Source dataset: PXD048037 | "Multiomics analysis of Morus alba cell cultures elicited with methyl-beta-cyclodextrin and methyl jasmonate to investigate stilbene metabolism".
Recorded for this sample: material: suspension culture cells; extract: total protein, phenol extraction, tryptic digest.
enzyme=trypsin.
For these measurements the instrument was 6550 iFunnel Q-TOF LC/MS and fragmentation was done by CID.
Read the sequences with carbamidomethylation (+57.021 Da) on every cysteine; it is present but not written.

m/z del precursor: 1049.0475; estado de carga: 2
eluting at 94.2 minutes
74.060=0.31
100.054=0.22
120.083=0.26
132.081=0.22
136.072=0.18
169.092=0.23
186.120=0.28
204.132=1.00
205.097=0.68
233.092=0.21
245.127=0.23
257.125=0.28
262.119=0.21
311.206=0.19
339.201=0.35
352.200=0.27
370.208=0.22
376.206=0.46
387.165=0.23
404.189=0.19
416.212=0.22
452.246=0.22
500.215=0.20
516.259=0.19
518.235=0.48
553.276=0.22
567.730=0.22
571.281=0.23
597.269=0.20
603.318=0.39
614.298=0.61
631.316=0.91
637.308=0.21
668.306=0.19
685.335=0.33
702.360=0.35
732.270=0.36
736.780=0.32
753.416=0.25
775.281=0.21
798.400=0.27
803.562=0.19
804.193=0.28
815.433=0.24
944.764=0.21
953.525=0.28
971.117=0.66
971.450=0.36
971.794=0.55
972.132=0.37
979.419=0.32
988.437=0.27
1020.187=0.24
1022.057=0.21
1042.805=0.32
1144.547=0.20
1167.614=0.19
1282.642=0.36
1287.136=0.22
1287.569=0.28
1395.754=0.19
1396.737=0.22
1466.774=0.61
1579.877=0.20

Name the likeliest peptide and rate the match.
AANFNIALDDVSITSLTFGK (confidence 0.99)

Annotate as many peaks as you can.
y2 (204.132), b6 (631.316), b6-NH3 (614.298), y14 (1466.774), b5 (518.235), a6 (603.318), y12 (1282.642), b7 (702.360), b7-NH3 (685.335), imm(T) (74.060), b3 (257.125), y9 (953.525), b8-NH3 (798.400), imm(F) (120.083), y7 (753.416), b8 (815.433), b4-NH3 (387.165), y4 (452.246), b11 (1144.547), y15 (1579.877), b5-H2O (500.215), b4 (404.189), y11 (1167.614), y13 (1395.754)

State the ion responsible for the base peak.
m/z 204.132 is y2: the last 2 residues (GK), charge 1+.